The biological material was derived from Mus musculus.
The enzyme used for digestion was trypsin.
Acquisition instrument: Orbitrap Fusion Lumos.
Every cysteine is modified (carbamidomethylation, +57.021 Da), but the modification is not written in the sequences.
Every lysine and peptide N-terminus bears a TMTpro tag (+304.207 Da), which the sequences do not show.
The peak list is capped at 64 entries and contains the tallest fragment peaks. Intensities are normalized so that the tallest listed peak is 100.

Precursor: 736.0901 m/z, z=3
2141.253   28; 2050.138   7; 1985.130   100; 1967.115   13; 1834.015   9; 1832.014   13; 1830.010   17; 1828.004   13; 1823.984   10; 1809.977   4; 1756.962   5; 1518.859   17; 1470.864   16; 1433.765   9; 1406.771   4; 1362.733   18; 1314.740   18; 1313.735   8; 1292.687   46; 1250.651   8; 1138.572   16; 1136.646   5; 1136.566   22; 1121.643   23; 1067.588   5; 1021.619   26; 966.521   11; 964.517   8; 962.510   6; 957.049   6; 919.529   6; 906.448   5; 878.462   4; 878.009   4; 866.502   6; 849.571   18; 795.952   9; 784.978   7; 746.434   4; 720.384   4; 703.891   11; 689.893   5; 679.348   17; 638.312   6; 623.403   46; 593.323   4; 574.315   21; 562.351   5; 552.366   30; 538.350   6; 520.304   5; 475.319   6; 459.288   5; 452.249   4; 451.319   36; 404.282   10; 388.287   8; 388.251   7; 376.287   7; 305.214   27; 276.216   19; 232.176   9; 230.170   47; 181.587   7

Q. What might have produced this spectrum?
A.
1. M(ox)ADKDGDLIATK (confidence 99%)

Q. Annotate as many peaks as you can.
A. tag ion (305.214) | y1+ (451.319) | b1+ (452.249) | b2-CH4SO+ (459.288) | y2+ (552.366) | b3-CH4SO+ (574.315) | b5++ (593.323) | y3+ (623.403) | b3+ (638.312) | b7++ (679.348) | int. DKDG (720.384) | y9++ (784.978) | y5+ (849.571) | y11++ (878.009) | y7+ (1021.619) | b5-CH4SO+ (1121.643) | y8+ (1136.646) | b8-CH4SO+ (1406.771)

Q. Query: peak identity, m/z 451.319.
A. The ion observed at m/z 451.319 is y1+. It represents the last residue (K), charge 1+.